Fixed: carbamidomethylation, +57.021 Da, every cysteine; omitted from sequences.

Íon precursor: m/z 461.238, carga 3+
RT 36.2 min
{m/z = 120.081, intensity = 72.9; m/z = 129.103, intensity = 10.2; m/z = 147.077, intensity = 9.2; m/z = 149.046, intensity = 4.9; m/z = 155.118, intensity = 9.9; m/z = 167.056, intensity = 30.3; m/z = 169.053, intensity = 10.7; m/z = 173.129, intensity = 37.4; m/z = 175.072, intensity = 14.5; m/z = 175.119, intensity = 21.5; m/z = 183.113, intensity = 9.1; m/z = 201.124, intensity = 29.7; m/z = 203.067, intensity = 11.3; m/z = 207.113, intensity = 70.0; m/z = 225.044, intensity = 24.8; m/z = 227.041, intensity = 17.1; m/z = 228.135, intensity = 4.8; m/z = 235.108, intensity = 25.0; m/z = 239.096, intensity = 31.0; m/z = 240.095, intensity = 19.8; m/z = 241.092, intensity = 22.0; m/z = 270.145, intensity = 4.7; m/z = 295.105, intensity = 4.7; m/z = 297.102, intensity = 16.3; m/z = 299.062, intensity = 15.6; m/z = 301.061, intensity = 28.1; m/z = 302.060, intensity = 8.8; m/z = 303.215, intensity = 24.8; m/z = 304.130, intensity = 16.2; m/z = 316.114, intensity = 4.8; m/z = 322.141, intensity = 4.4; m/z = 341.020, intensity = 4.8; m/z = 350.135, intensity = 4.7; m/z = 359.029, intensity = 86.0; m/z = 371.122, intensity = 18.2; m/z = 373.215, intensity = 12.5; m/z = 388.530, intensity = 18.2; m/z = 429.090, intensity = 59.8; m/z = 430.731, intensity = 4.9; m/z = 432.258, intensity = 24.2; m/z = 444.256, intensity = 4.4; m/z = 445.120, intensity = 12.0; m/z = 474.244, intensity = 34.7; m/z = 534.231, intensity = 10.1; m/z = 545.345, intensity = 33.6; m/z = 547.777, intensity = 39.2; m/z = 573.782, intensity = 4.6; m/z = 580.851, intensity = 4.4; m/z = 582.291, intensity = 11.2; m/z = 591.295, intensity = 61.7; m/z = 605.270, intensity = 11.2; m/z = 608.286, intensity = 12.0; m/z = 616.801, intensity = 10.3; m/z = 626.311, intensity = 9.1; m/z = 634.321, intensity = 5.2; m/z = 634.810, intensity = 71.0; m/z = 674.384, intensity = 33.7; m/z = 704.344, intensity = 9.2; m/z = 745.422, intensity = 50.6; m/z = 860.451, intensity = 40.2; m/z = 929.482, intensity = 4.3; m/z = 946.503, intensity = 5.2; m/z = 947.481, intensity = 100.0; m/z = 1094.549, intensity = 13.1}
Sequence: LSSFSDAEIQ(+0.98)KR
Confidence: 0.99
Elemental formula: C59H96N16O22
Calculated monoisotopic mass: 1380.6885 Da
Backbone bonds with an ion: 11 of 11
Source protein: Carbohydrate sulfotransferase 10 (CHST10, O43529)
Location: 167-178
Measured neutral mass: 1380.692 Da
Ions assigned: 120.081: imm. F, 147.077: internal-SS-CO, 173.129: a2, 175.072: internal-SS, 175.119: y1, 183.113: b2-H2O, 201.124: b2, 203.067: internal-SD, 207.113: internal-SF-CO, 235.108: internal-SF, 270.145: b3-H2O, 303.215: y2, 304.130: internal-SSF-H2O, 316.114: internal-DAE, 322.141: internal-SSF, 350.135: internal-FSD, 373.215: y6 2+, 430.731: y7 2+, 432.258: y3, 474.244: y8 2+, 545.345: y4, 547.777: y9 2+, 582.291: y10-H2O 2+, 591.295: y10 2+, 634.810: y11 2+, 674.384: y5, 745.422: y6, 860.451: y7, 947.481: y8, 1094.549: y9

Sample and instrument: Sample species: Homo sapiens. Proteins were proteolysed with trypsin. These are HCD spectra.